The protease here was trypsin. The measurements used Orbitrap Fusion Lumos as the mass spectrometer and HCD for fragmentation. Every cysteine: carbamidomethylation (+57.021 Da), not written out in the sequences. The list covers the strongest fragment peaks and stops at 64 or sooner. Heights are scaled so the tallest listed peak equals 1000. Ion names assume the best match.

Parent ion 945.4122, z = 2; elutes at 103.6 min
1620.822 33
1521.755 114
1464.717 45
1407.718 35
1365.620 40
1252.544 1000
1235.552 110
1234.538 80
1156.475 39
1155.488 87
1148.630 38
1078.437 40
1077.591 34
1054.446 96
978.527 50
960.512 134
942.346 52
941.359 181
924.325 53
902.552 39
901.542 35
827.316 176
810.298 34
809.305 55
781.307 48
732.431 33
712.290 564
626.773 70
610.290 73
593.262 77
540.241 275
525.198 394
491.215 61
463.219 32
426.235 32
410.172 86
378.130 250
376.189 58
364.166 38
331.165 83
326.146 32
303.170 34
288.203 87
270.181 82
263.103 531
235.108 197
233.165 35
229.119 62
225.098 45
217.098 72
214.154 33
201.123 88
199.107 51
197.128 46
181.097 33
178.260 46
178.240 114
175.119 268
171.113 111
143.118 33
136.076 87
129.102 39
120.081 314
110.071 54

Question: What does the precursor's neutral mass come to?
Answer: 1888.810 Da, the result of (m/z minus 1.00728) times 2.

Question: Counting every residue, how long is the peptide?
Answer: Residues: 16.

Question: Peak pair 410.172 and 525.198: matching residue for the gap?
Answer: The spacing comes out at 115.026. That corresponds to aspartate (D), residue mass 115.027.

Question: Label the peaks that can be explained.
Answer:
175.119  y1+
540.241  y4+
712.290  y6+
827.316  y7+
941.359  y8+
1054.446  y9+
1155.488  y10+
1252.544  y11+
626.773  y11++
1365.620  y12+
263.103  b2+
410.172  b3+
525.198  b4+
1235.552  b11+
809.305  y7-H2O+
924.325  y8-NH3+
1234.538  y11-H2O+
235.108  a2+
171.113  internal-PT-CO
181.097  internal-PT-H2O
199.107  internal-PT
201.123  internal-DI-CO
229.119  internal-DI
376.189  internal-FDI
378.130  internal-DFD
426.235  internal-PTLN
491.215  internal-DFDI
120.081  immonium F
136.076  immonium Y

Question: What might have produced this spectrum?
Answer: FDFDIPTLNN[+0.9840]GDSYDR [99%]

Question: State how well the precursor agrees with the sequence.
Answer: The error is -0.9 ppm, given a calculated m/z of 945.4130.

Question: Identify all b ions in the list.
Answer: b2, b3, b4 and b11.